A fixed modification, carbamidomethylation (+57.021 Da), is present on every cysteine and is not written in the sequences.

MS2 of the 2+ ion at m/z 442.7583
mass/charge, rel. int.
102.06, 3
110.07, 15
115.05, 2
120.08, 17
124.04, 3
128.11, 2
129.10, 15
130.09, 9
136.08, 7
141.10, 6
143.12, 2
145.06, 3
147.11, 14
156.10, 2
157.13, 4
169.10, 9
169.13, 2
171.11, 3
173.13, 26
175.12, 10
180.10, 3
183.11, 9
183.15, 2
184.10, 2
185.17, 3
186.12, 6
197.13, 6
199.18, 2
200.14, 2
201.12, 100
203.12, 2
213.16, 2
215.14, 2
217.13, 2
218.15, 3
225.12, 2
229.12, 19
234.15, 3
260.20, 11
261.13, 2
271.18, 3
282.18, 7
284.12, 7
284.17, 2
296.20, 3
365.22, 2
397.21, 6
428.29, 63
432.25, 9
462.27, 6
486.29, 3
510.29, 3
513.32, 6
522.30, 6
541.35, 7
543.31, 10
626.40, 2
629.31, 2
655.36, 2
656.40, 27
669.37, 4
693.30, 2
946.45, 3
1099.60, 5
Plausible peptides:
1) DLLDPALK	99%
PTMs: none | Bond coverage: 5 of 7 | From protein: Kinesin-like protein (Tb08.26A17.630, Q57XC6) | Organism: Trypanosoma brucei | Neutral mass: 883.502 Da | Order not fixed by the main ion series: D1-L2, P5-A6
Ions assigned:
- y1-H2O, 129.10
- y1-NH3, 130.09
- internal-PA-CO, 141.10
- y1, 147.11
- internal-PA, 169.10
- a2, 201.12
- b2, 229.12
- y2, 260.20
- internal-PAL, 282.18
- internal-DPA, 284.12
- internal-LDPA, 397.21
- y4, 428.29
- y5, 543.31
- y6, 656.40

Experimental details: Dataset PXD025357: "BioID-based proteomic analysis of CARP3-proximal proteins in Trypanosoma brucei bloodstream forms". The biological material was derived from Trypanosoma brucei. Sample details: material: cells; time: bloodstream form. Proteolysis: trypsin. Tandem mass spectra were obtained on Q Exactive. The software merged each recognised isotope cluster into one peak at charge 1.